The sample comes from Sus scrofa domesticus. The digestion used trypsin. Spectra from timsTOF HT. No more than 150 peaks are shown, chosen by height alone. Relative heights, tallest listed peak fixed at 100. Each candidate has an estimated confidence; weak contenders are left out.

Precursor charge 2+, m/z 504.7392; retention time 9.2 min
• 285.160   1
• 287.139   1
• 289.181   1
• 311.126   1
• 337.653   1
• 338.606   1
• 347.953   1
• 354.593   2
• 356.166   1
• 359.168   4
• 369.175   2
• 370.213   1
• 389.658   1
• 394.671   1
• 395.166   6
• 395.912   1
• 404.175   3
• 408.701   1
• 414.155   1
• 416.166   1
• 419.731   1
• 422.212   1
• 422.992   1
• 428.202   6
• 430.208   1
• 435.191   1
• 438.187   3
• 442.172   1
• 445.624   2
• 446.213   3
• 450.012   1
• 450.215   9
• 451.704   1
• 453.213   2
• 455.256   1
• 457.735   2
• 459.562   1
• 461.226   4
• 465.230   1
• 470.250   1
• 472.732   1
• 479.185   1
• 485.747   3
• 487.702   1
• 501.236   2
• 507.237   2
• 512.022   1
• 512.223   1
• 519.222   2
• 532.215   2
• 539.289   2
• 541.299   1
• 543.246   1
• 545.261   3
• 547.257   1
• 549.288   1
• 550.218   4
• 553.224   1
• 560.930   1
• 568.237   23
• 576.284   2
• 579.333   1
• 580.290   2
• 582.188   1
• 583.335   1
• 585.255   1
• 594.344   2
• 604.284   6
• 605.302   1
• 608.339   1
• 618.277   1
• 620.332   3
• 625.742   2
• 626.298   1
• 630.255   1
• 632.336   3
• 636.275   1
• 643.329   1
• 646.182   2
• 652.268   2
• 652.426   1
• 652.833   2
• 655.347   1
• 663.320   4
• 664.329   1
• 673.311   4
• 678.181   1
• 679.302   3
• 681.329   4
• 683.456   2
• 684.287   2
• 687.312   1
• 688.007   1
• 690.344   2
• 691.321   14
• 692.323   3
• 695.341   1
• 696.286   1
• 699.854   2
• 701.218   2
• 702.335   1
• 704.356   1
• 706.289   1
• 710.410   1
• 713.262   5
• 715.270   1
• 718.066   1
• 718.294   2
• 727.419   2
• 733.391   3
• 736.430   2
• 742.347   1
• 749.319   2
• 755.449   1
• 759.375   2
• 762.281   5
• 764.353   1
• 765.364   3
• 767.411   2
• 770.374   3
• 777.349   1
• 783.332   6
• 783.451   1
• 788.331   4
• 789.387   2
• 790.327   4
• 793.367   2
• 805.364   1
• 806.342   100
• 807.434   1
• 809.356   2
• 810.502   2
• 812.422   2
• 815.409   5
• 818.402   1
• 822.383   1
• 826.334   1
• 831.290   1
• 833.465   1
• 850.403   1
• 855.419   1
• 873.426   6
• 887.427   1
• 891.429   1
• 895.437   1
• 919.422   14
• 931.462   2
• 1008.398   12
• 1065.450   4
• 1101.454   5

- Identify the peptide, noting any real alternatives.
  THPGGPGSDLA [0.99]

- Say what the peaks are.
  673.311  y8
770.374  y9
450.215  b5
547.257  b6
604.284  b7
691.321  b8
806.342  b9
919.422  b10
788.331  b9-H2O
394.671  b9-H2O 2+
422.212  a5
663.320  a8
891.429  a10
453.213  PGGPGS internal
664.329  a8 iso1
692.323  b8 iso1

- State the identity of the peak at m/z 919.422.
  The ion at m/z 919.422 is b10, corresponding to the first 10 residues (THPGGPGSDL), charge 1+.

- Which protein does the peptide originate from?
  Fibrinogen alpha chain (A0A8D1JIP8), residues 606 to 616; it is shared, with other genes numbering 12.

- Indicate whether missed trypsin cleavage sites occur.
  The peptide contains none.

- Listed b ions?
  b5, b6, b7, b8, b9 and b10.